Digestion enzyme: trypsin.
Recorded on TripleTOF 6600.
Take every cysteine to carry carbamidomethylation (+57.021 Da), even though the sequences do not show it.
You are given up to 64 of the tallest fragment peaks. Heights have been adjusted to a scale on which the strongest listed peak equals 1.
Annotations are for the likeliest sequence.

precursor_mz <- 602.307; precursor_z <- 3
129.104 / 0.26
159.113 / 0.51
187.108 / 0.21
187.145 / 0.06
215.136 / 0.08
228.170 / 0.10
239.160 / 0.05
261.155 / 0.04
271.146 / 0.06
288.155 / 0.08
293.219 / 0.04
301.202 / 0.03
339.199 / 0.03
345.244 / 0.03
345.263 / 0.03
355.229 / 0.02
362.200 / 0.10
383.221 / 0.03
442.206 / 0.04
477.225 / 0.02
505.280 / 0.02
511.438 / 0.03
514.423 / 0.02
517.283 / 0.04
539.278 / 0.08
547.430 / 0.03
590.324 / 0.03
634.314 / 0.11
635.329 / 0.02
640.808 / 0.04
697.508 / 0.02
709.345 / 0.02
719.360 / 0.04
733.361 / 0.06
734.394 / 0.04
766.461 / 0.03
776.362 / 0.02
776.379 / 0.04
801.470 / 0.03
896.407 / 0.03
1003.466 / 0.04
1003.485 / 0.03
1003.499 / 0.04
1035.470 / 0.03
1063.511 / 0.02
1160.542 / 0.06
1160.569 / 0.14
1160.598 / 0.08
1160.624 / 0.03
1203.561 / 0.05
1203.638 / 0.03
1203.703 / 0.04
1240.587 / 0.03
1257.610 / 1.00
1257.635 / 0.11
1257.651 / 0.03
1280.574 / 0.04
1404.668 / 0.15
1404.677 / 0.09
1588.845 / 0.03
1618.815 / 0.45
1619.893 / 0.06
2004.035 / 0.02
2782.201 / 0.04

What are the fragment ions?
  159.113 a2
  1618.815 y14
  187.108 b2
  1160.569 y10
  1257.635 y11
  362.200 y3
  1404.677 y12
  288.155 b3
  539.278 int(PPSKE)
  261.155 y2
  719.360 y6
  383.221 b4-H2O
  1240.587 y11-NH3
  590.324 y5
  1063.511 y9
  477.225 y4

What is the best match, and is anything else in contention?
  SVTLFPPSKEELDTNK - high

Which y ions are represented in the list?
y2, y3, y4, y5, y6, y9, y10, y11, y12 and y14.

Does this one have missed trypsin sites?
1, after K9.

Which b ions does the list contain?
b2 and b3.

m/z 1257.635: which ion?
m/z 1257.635 is identified as y11, representing the last 11 residues (PPSKEELDTNK), charge 1+.